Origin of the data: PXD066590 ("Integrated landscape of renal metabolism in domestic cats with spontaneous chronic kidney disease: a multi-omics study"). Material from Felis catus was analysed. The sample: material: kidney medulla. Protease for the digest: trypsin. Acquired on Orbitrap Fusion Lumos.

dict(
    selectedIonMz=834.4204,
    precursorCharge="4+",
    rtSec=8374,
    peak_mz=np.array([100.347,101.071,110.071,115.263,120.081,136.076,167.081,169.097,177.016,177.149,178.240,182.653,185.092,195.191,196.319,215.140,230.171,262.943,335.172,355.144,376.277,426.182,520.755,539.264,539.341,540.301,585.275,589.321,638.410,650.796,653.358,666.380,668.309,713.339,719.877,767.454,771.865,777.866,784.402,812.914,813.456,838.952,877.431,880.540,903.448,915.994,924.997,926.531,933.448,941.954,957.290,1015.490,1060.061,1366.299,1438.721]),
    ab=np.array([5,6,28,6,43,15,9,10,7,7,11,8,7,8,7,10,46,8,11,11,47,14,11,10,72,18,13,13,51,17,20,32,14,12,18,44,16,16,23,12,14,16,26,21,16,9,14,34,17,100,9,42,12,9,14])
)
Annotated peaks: imm(H) = 110.071, imm(F) = 120.081, imm(Y) = 136.076, intact tag = 230.171, internal-PPC[Carbamidomethyl] = 355.144, y1 = 376.277, internal-PPC[Carbamidomethyl]A = 426.182, internal-PPC[Carbamidomethyl]AI = 539.264, y2 = 539.341, b8²⁺ = 589.321, y3 = 638.410, y9²⁺ = 653.358, b4 = 666.380, internal-PPC[Carbamidomethyl]AIE = 668.309, b10²⁺ = 719.877, y4 = 767.454, b11²⁺ = 784.402, b12²⁺ = 812.914, b5 = 813.456, b13²⁺ = 877.431, y5 = 880.540, b6 = 926.531, b14-NH3²⁺ = 933.448, b14²⁺ = 941.954, b15²⁺ = 1015.490
Candidates:
  [TMT6plex]-HALDFIHNFNEGEEFPPC[Carbamidomethyl]AIEVYK[TMT6plex] [confident]
Modified residues: a TMT 6/10/11-plex tag on the N-terminus, carbamidomethylation on C18 and a TMT 6/10/11-plex tag on K24 | Elemental formula: C148[13C]8H226N34[15N]2O43S | Calculated monoisotopic mass: 3333.6534 Da | Mass error: -0.3 ppm | From protein: Aspartoacylase (ASPA, A0ABI7ZW34) | Position in protein: 201-224 | Precursor neutral mass: 3333.652 Da